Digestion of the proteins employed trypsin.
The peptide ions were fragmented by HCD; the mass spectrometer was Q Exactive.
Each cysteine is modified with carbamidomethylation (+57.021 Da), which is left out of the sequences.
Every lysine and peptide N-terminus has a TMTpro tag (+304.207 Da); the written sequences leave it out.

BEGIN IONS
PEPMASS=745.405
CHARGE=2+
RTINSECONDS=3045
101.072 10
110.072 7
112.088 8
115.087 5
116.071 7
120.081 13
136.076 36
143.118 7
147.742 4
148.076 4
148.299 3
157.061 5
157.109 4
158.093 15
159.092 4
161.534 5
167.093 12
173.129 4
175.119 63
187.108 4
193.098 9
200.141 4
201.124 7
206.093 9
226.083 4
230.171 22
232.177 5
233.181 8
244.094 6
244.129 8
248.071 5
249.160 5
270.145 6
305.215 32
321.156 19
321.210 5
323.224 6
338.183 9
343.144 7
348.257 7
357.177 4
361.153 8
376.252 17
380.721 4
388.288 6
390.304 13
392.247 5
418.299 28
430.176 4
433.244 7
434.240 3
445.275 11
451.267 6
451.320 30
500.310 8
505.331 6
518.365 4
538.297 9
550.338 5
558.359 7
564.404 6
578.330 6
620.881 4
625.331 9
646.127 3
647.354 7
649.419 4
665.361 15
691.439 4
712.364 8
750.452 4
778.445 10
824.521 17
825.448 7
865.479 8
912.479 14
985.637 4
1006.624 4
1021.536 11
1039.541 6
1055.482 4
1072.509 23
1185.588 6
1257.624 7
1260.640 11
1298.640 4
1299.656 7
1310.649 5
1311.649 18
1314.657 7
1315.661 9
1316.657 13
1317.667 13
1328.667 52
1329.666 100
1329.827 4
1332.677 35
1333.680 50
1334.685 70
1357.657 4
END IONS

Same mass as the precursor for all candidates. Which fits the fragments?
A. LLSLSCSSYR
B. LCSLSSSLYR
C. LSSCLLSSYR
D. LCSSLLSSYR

B. Matched b and y ion counts: 4 for A, 15 for B, 7 for C and 10 for D.

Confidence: very high, 99%
Fragment assignments: [(112.088, "imm. R-NH3"), (136.076, "imm. Y"), (157.109, "y1-H2O+"), (158.093, "y1-NH3+"), (175.119, "y1+"), (305.215, "intact tag"), (321.156, "y2-NH3+"), (338.183, "y2+"), (343.144, "internal CSL-H2O"), (361.153, "internal CSL"), (390.304, "a1+"), (418.299, "b1+"), (434.240, "y3-NH3+"), (451.267, "y3+"), (538.297, "y4+"), (550.338, "a2+"), (578.330, "b2+"), (625.331, "y5+"), (647.354, "b3-H2O+"), (665.361, "b3+"), (712.364, "y6+"), (750.452, "a4+"), (778.445, "b4+"), (825.448, "y7+"), (865.479, "b5+"), (912.479, "y8+"), (1021.536, "b7-H2O+"), (1039.541, "b7+"), (1055.482, "y9-NH3+"), (1072.509, "y9+")]